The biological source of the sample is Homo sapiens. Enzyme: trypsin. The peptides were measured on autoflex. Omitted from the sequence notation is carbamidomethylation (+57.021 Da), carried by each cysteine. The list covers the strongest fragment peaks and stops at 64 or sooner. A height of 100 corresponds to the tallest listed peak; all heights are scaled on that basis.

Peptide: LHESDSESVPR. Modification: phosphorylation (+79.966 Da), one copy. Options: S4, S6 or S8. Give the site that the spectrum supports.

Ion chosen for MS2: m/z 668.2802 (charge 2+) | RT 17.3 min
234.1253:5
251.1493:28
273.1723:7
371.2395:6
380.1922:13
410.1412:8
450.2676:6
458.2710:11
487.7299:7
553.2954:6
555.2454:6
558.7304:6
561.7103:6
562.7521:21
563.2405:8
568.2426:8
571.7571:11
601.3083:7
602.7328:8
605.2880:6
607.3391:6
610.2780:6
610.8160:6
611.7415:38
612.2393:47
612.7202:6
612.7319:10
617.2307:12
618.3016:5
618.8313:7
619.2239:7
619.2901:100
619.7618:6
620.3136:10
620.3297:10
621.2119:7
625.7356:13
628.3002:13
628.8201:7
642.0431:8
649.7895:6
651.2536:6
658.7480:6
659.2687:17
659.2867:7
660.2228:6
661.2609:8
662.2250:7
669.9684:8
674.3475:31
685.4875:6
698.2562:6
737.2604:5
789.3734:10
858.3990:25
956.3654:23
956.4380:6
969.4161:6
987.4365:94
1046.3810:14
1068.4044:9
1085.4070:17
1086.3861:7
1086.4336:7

The modification is on S4: LHES[+79.9663]DSESVPR. b5+ at 662.2250, y6+ at 674.3475 and y7+ at 789.3734: consistent with S4, not with S6. y4+ at 458.2710, y6+ at 674.3475 and y7+ at 789.3734 can be matched with the modification on S4, but not with it on S8.

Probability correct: 0.99
Peak annotations: 371.24 = y3+, 458.27 = y4+, 674.35 = y6+, 789.37 = y7+, 956.37 = y8+, 1085.41 = y9+, 611.74 = y10++, 251.15 = b2+, 380.19 = b3+, 662.23 = b5+, 858.40 = y8-H3PO4+, 987.44 = y9-H3PO4+, 562.75 = y10-H3PO4++, 602.73 = y10-H2O++, 1046.38 = b9-H2O+, 619.29 = precursor-H3PO4++, 659.27 = precursor-H2O++, 612.24 = y10++ 13C